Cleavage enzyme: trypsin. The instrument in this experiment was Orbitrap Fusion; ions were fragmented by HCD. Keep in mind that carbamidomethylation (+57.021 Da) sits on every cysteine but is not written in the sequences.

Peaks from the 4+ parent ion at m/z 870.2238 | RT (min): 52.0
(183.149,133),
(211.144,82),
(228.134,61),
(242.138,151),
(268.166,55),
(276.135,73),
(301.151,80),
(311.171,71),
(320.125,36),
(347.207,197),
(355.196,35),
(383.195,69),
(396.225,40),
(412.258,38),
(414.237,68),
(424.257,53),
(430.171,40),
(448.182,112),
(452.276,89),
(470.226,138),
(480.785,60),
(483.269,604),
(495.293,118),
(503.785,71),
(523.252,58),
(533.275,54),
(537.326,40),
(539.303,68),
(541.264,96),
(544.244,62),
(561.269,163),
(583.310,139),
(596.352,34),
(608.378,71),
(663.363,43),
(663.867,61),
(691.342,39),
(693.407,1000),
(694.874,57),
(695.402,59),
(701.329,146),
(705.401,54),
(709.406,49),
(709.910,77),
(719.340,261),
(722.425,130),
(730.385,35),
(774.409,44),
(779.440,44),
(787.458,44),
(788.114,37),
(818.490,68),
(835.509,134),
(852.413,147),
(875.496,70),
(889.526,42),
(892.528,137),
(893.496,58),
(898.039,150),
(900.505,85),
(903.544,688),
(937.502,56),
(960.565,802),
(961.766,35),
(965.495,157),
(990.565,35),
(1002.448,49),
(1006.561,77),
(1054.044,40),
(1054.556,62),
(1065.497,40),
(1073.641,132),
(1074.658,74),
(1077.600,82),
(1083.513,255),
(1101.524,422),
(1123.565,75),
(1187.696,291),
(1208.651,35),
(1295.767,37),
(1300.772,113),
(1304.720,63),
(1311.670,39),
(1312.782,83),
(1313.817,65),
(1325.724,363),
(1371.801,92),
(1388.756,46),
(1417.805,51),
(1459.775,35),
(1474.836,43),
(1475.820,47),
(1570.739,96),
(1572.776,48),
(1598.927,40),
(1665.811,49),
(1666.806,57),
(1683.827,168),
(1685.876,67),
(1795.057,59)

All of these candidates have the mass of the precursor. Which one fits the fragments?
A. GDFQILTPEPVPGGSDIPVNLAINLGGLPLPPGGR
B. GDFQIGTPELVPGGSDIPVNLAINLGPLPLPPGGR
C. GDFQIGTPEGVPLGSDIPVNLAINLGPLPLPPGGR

C. Matching b and y ions: 8 for A, 24 for B and 26 for C.

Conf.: near certain, 99%
Peak identities: 183.149 [int PL-28] | 211.144 [int PL] | 228.134 [int NL] | 242.138 [y5^2] | 268.166 [int PLG] | 276.135 [int FQ] | 311.171 [int PVN] | 320.125 [b3] | 347.207 [y7^2] | 355.196 [int PLGS] | 383.195 [int PEGV] | 412.258 [int NLAI] | 424.257 [int IPVN] | 430.171 [b4-18] | 448.182 [b4] | 452.276 [y9^2] | 470.226 [int PLGSD] | 480.785 [y10^2] | 483.269 [y5] | 495.293 [int PVNLA] | 533.275 [a5] | 537.326 [y11^2] | 544.244 [b5-17] | 561.269 [b5] | 583.310 [int PLGSDI] | 596.352 [y6] | 608.378 [int PVNLAI] | 691.342 [a7] | 693.407 [y7] | 701.329 [b7-18] | 719.340 [b7] | 889.526 [y18-17^2] | 898.039 [y18^2] | 903.544 [y9] | 960.565 [y10] | 1002.448 [b10] | 1073.641 [y11] | 1083.513 [b11-18] | 1101.524 [b11] | 1187.696 [y12] | 1300.772 [y13] | 1311.670 [b13] | 1371.801 [y14] | 1570.739 [b16] | 1598.927 [y16] | 1665.811 [b17-18] | 1666.806 [b17-17] | 1683.827 [b17] | 1795.057 [y18]